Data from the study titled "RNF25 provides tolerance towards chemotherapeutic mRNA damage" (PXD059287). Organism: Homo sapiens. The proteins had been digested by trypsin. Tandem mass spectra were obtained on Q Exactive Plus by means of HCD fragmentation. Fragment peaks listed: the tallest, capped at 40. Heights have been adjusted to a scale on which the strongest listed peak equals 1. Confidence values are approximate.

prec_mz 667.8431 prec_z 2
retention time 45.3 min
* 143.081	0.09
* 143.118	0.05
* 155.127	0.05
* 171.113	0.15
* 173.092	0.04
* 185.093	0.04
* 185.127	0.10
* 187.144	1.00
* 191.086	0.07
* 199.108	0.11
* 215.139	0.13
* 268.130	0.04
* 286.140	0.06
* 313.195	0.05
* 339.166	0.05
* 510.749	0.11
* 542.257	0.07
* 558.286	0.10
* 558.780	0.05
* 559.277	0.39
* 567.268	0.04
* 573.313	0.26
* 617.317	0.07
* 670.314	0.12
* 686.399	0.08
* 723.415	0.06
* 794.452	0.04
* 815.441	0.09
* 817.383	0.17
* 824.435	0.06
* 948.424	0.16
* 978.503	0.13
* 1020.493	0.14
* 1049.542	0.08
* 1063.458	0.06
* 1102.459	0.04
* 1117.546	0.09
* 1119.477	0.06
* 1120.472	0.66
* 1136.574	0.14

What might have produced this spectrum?
TPSAYELPYGTK[Label:13C(6)15N(2)] (99%)

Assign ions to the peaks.
y5 = 573.313, a2 = 171.113, y10 = 1136.574, y8 = 978.503, b2 = 199.108, y7 = 815.441, y6 = 686.399, y9 = 1049.542, y11²⁺ = 617.317, b3 = 286.140, y1 = 155.127, y3 = 313.195, b4-H2O = 339.166, b3-H2O = 268.130

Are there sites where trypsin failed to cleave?
None were missed.